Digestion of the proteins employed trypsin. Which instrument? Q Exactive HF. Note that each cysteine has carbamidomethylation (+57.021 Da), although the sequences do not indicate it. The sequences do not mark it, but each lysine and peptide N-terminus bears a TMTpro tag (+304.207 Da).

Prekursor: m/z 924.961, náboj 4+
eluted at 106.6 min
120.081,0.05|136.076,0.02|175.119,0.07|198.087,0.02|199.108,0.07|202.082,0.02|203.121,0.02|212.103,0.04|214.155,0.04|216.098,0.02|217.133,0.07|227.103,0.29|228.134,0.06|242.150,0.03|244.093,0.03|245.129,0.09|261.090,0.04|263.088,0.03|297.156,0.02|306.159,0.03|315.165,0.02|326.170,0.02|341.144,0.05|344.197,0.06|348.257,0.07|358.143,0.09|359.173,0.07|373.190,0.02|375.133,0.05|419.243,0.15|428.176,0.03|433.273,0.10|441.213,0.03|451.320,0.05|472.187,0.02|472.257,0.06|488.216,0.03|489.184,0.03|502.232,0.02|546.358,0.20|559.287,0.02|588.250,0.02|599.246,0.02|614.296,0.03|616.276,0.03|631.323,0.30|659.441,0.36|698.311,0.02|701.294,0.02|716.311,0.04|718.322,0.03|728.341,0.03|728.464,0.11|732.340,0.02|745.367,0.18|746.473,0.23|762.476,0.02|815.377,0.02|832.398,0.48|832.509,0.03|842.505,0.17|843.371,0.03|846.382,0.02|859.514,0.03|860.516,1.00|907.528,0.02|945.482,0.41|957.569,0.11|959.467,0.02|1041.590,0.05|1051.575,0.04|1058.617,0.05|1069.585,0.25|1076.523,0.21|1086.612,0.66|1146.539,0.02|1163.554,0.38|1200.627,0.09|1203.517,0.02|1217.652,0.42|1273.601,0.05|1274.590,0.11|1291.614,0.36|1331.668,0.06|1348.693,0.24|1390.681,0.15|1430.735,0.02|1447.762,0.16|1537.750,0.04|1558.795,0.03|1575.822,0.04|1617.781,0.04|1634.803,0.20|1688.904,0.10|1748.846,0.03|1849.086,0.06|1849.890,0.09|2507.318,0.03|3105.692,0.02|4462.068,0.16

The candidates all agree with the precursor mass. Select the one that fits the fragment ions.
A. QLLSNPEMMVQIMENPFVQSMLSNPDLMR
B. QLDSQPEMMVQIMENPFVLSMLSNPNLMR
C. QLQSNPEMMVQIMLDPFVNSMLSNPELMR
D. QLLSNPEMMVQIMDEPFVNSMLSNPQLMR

A, peptide QLLSNPEMMVQIMENPFVQSMLSNPDLMR.

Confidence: 0.99
Fragment matches:
- b5, 860.516
- b7, 1086.612
- y7, 832.398
- b8, 1217.652
- y8, 945.482
- y10, 1163.554
- y11, 1291.614
- b3, 659.441
- y5, 631.323
- internal-PE, 227.103
- b7-NH3, 1069.585
- b9, 1348.693
- b4, 746.473
- y9, 1076.523
- b2, 546.358
- y14, 1634.803
- y6, 745.367
- b5-H2O, 842.505
- b10, 1447.762
- y12, 1390.681
- y3, 419.243
- b4-H2O, 728.464
- b6, 957.569
- y11-NH3, 1274.590
- b12, 1688.904
- b1, 433.273
- internal-PEM, 358.143
- b8-NH3, 1200.627
- internal-PF, 245.129
- internal-PF-CO, 217.133
- y1, 175.119
- internal-PE-CO, 199.108
- internal-MVQ, 359.173
- internal-VQ, 228.134
- internal-MVQI, 472.257
- b9-NH3, 1331.668
- internal-PFV, 344.197
- a7, 1058.617
- internal-MEN, 375.133
- y11-H2O, 1273.601
- internal-NPE, 341.144
- imm. F, 120.081
- b11, 1575.822
- internal-PEMMVQ, 716.311
- y14-NH3, 1617.781
- y13, 1537.750
- internal-EM, 261.090
- internal-QI-CO, 214.155
- internal-NP, 212.103
- y2, 306.159
- y15, 1748.846
- internal-QI, 242.150
- internal-IMEN, 488.216
- y6-NH3, 728.341
- y5-NH3, 614.296
- internal-SNPE, 428.176
- internal-EN, 244.093
- b11-NH3, 1558.795
- internal-PEMM, 489.184
- internal-MM, 263.088
- internal-PFVQS, 559.287
- y7-NH3, 815.377
- internal-PEMMV, 588.250
- internal-QS-H2O, 198.087
- b10-NH3, 1430.735
- internal-SN, 202.082
- internal-QS, 216.098
- y10-NH3, 1146.539
- y6^2, 373.190
- internal-PDL, 326.170
- internal-LSN, 315.165
- internal-LSN-H2O, 297.156
- internal-NPEM, 472.187
- internal-QIME, 502.232